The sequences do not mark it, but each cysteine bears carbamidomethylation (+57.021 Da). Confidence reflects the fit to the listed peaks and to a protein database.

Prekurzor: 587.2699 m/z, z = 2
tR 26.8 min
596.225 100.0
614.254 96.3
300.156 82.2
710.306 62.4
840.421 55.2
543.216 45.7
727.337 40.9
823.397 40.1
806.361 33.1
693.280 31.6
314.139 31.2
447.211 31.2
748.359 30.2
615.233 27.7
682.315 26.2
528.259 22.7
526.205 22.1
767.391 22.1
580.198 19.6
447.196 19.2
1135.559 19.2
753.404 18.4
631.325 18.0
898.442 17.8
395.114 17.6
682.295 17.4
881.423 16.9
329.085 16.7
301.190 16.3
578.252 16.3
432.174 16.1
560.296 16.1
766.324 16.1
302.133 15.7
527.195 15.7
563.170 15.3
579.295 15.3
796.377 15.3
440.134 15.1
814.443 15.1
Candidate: ANQDNALLGEE
Chance of being right: 0.70
Lower-ranked matches: none of these (prob. 0.30)
Observed mass: 1172.525 Da
Peak identities:
614.254  b6
300.156  LGE internal
710.306  b7-NH3
840.421  b8
543.216  b5
727.337  b7
823.397  b8-NH3
447.211  y4
631.325  y6
560.296  y5

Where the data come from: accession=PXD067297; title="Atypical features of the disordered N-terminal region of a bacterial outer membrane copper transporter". Sample: Caulobacter vibrioides NA1000. Recorded for this sample: strain: NA1000; medium: PYE. Proteins were digested with trypsin. Run on timsTOF Pro.